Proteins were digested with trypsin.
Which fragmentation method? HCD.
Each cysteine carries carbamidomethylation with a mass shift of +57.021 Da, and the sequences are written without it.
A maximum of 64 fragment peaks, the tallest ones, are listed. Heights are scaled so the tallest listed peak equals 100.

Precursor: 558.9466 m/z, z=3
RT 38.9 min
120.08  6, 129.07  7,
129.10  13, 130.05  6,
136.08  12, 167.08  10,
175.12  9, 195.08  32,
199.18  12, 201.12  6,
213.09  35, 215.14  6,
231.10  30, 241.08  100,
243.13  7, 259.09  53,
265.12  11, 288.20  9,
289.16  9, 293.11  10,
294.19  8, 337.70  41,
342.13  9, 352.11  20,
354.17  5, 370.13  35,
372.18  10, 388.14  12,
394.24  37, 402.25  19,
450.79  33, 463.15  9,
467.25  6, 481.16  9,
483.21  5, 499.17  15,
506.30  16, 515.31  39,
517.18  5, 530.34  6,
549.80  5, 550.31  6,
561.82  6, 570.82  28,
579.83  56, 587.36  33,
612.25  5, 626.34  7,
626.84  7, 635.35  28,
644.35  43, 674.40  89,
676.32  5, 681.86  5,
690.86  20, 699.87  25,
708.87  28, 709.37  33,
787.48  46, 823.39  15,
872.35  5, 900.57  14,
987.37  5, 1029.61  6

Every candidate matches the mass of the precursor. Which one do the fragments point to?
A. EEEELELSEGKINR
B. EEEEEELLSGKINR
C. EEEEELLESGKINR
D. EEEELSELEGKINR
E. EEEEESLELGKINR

The answer is EEEEEELLSGKINR, option B. In terms of matched b and y ions, the counts are 12 for A, 20 for B, 16 for C, 12 for D and 14 for E.

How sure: 0.99
Marked peaks: [(175.12, "y(1)"), (289.16, "y(2)"), (402.25, "y(3)"), (530.34, "y(4)"), (587.36, "y(5)"), (294.19, "y(5) 2+"), (674.40, "y(6)"), (337.70, "y(6) 2+"), (787.48, "y(7)"), (394.24, "y(7) 2+"), (900.57, "y(8)"), (450.79, "y(8) 2+"), (1029.61, "y(9)"), (515.31, "y(9) 2+"), (579.83, "y(10) 2+"), (644.35, "y(11) 2+"), (708.87, "y(12) 2+"), (259.09, "b(2)"), (388.14, "b(3)"), (517.18, "b(4)"), (506.30, "y(9)-H2O 2+"), (570.82, "y(10)-H2O 2+"), (635.35, "y(11)-H2O 2+"), (699.87, "y(12)-H2O 2+"), (241.08, "b(2)-H2O"), (370.13, "b(3)-H2O"), (499.17, "b(4)-H2O"), (231.10, "a(2)"), (201.12, "int(LS)"), (215.14, "int(EL-CO)"), (243.13, "int(EL)"), (354.17, "int(EEL-H2O)"), (372.18, "int(EEL)"), (709.37, "y(12) 2+ isotope")]